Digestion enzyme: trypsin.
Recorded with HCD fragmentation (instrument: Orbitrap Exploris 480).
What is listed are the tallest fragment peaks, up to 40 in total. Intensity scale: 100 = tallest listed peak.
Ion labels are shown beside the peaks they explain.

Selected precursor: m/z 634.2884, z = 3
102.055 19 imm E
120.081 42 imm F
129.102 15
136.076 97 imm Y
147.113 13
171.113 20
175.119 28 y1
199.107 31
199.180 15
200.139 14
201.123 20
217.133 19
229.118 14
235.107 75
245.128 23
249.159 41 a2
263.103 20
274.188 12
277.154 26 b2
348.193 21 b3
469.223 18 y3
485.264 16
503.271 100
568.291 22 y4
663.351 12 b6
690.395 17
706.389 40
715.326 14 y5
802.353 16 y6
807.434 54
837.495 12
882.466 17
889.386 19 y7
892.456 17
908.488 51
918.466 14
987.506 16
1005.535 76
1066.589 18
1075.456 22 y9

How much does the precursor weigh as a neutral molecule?
Neutral mass = 3 × (m/z − 1.00728) = 1899.843 Da.

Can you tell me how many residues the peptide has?
It contains 16 residues.

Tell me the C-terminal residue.
Arginine, i.e. R.

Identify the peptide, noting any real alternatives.
LYAAPFYGESSM(+15.99)VMYR, 0.99
Probably co-isolated: DFPTTGFVEVR (2+, m/z 634.32): 263.103 is b2; 274.188 is y2; 706.389 is y6; 807.434 is y7; 908.488 is y8; 1005.535 is y9